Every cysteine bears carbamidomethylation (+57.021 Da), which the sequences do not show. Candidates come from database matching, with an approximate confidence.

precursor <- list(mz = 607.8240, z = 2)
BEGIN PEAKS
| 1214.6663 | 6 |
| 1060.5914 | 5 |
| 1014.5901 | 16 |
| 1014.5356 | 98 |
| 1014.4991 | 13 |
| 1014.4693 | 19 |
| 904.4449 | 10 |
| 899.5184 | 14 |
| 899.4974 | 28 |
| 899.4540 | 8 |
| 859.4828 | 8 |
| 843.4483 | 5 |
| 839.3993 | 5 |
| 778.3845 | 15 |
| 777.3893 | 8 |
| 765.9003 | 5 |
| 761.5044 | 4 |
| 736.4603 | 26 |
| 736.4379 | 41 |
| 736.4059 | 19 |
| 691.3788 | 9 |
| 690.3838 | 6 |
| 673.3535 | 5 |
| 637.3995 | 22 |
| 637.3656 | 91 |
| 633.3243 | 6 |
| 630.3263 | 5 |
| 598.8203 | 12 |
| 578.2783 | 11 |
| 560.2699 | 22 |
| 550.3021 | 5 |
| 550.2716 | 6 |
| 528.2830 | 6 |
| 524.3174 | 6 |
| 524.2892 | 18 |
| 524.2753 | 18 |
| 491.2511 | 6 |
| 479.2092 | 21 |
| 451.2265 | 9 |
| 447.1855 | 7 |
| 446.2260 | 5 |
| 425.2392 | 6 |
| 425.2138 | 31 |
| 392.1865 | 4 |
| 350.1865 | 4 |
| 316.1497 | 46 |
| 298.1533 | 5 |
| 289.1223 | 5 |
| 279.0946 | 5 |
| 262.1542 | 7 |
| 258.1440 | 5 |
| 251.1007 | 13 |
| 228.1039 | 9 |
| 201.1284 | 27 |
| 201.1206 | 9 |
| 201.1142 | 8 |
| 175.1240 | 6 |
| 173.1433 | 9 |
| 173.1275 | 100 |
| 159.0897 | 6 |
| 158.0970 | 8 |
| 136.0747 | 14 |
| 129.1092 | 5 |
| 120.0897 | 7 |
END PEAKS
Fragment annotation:
262.15	y2
425.21	y3
524.29	y4
637.37	y5
736.44	y6
899.50	y7
1014.54	y8
201.12	b2
316.15	b3
479.21	b4
578.28	b5
691.38	b6
560.27	b5-H2O
673.35	b6-H2O
173.13	a2
598.82	p-H2O^2
251.10	internal YS
279.09	internal DY
491.25	internal IDYV
136.07	imm Y
Ranked matches:
1. SIDYVLVYSR: very strong
Formula: C56H87N13O17
Calculated mass: 1213.6343 Da
Precursor mass error: -0.7 ppm
Explained intensity: 59%
Bonds covered: 7 of 9
Precursor neutral mass: 1213.633 Da
Order not fixed by the main ion series: S1-I2, S9-R10

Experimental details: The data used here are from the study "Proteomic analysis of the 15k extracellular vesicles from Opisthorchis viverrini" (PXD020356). Material from Opisthorchis viverrini was analysed. Recorded for this sample: material: extracellular vesicles pelleting at 15,000 g (microvesicles); extract: EV cargo (luminal) proteins. The proteins underwent trypsin digestion. Recorded on TripleTOF 6600.